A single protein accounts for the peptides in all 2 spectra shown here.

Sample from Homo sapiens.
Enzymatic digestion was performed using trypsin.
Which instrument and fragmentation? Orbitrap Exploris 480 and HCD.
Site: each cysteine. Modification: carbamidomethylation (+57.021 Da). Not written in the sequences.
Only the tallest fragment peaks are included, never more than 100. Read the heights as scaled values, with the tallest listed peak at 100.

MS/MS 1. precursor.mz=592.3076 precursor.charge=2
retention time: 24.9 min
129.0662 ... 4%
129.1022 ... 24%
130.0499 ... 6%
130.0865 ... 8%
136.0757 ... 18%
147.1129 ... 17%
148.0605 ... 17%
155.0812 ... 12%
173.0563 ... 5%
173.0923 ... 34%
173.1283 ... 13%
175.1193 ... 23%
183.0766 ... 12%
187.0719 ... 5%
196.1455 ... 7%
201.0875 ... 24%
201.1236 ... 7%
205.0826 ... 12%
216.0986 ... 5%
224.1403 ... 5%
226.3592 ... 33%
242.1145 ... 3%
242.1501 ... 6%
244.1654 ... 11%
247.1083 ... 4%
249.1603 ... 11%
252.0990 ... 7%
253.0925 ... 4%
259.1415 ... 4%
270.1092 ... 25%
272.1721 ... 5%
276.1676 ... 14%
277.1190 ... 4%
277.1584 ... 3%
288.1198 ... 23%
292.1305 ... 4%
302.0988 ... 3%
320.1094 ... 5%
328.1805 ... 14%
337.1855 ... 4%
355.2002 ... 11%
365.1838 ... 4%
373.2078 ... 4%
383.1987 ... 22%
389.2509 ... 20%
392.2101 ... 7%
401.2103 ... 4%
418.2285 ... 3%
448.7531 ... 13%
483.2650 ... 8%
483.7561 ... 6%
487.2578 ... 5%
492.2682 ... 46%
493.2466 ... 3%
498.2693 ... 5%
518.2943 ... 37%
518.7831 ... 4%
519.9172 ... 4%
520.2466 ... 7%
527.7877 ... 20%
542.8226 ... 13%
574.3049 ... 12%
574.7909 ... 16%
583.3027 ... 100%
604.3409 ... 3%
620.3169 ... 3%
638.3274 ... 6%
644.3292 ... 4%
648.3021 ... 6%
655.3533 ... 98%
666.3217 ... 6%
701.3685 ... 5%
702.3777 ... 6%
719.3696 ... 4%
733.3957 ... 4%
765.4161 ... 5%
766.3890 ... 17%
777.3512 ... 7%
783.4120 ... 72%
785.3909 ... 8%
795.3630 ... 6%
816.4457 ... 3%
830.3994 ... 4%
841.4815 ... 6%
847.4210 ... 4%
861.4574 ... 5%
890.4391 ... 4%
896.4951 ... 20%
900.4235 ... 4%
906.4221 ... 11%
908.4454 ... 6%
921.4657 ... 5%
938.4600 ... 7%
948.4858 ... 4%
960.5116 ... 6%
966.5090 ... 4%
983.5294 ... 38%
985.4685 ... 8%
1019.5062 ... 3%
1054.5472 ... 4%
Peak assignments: {"a(2)+": 173.0923, "int SL-CO": 173.1283, "y(1)+": 175.1193, "b(2)-H2O+": 183.0766, "b(2)+": 201.0875, "int SL": 201.1236, "int LQ": 242.1501, "y(2)-NH3+": 259.1415, "b(3)-H2O+": 270.1092, "y(2)+": 276.1676, "b(3)+": 288.1198, "y(5)++": 328.1805, "y(3)+": 389.2509, "y(6)++": 392.2101, "y(7)++": 448.7531, "y(8)-H2O++": 483.2650, "y(8)-NH3++": 483.7561, "y(8)++": 492.2682, "y(4)+": 518.2943, "y(9)-H2O++": 518.7831, "y(9)++": 527.7877, "precursor-H2O++": 583.3027, "y(5)-NH3+": 638.3274, "y(5)+": 655.3533, "b(6)+": 666.3217, "y(6)-NH3+": 766.3890, "b(7)-H2O+": 777.3512, "y(6)+": 783.4120, "b(7)+": 795.3630, "b(8)-H2O+": 890.4391, "y(7)+": 896.4951, "b(8)+": 908.4454, "y(8)-NH3+": 966.5090, "y(8)+": 983.5294}
Ranked matches:
1. EASLQHEITR (confident)

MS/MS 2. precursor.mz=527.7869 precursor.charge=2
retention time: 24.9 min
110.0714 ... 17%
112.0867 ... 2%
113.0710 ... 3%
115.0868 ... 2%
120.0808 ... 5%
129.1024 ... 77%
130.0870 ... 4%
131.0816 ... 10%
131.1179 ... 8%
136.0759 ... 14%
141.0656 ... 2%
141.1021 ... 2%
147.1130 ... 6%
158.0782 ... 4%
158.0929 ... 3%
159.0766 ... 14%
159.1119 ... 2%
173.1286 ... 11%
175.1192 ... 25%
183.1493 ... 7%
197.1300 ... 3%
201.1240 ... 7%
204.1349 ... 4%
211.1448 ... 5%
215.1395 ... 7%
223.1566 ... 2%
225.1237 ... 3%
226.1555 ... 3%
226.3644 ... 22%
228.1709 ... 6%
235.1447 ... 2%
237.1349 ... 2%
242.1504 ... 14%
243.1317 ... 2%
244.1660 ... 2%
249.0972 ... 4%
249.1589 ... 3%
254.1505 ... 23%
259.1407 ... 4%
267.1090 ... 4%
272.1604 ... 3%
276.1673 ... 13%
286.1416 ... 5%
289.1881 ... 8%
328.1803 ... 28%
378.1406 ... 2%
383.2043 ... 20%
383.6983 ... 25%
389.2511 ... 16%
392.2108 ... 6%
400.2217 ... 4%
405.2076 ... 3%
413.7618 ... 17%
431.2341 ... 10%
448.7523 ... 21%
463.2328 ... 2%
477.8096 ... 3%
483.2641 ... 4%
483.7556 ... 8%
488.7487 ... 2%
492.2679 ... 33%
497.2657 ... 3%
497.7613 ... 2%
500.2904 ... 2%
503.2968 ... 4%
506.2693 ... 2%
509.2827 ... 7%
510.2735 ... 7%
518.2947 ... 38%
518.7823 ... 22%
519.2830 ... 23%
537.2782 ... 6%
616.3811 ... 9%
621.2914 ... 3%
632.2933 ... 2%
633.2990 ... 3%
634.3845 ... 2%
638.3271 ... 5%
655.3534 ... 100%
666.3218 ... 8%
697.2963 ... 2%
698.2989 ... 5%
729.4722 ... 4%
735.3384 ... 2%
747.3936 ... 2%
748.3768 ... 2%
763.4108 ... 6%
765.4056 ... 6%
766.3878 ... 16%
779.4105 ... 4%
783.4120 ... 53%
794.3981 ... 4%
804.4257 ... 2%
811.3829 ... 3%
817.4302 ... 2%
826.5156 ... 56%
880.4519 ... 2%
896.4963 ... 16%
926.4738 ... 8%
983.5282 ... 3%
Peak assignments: {"immonium H": 110.0714, "immonium R-NH3": 112.0867, "a(2)+": 131.0816, "b(2)-H2O+": 141.0656, "y(1)-NH3+": 158.0929, "b(2)+": 159.0766, "int SL-CO": 173.1286, "y(1)+": 175.1192, "int IT-H2O": 197.1300, "int SL": 201.1240, "int IT": 215.1395, "int LQ": 242.1504, "a(3)+": 244.1660, "int HE-H2O": 249.0972, "b(3)-H2O+": 254.1505, "y(2)-NH3+": 259.1407, "int HE": 267.1090, "b(3)+": 272.1604, "y(2)+": 276.1673, "y(5)++": 328.1803, "y(6)-H2O++": 383.2043, "y(6)-NH3++": 383.6983, "y(3)+": 389.2511, "y(6)++": 392.2108, "b(4)+": 400.2217, "y(7)++": 448.7523, "y(8)-H2O++": 483.2641, "y(8)-NH3++": 483.7556, "y(8)++": 492.2679, "a(5)+": 509.2827, "y(4)+": 518.2947, "precursor-H2O++": 518.7823, "precursor-H2O++ isotope": 519.2830, "b(5)+": 537.2782, "y(5)-NH3+": 638.3271, "y(5)+": 655.3534, "b(6)+": 666.3218, "y(6)-H2O+": 765.4056, "y(6)-NH3+": 766.3878, "b(7)+": 779.4105, "y(6)+": 783.4120, "b(8)+": 880.4519, "y(7)+": 896.4963, "y(8)+": 983.5282}
Ranked matches:
1. ASLQHEITR (confident)

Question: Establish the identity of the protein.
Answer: Unconventional myosin-Va (MYO5A, Q9Y4I1).